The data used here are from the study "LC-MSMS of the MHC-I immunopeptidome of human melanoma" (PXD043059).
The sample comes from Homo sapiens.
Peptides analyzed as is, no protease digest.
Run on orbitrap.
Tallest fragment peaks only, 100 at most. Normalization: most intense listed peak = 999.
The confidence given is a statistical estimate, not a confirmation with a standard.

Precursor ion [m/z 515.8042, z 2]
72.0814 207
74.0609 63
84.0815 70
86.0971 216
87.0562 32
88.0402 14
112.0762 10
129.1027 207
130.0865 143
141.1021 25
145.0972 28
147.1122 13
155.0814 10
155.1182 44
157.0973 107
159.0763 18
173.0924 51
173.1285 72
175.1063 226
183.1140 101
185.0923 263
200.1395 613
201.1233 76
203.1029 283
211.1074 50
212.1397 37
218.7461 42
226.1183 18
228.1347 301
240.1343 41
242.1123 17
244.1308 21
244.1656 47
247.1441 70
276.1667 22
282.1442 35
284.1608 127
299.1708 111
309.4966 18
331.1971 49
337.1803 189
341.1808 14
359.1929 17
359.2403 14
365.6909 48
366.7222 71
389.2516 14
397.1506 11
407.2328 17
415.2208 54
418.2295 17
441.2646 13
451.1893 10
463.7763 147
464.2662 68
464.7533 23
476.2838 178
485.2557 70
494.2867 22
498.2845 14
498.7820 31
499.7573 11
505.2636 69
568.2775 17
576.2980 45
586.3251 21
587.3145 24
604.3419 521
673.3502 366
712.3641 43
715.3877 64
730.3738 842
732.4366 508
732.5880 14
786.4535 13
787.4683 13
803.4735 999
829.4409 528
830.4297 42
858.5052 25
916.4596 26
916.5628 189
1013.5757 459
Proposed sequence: NLAKQSITR [0.99]
Modifications: none
Calculated mass: 1029.5931 Da
Precursor mass error: +0.7 ppm
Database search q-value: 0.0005
Fragment matches:
74.0609,Imm-T
84.0815,Imm-K-NH3
86.0971,Imm-L/I
87.0562,a1
173.1285,internal-SI-CO
183.1140,internal-SI-H2O
200.1395,a2
201.1233,internal-SI
211.1074,b2-NH3
228.1347,b2
276.1667,y2
282.1442,b3-NH3
299.1708,b3
366.7222,y6++
389.2516,y3
476.2838,y4
587.3145,y5-NH3
604.3419,y5
732.4366,y6
786.4535,y7-NH3
803.4735,y7
916.5628,y8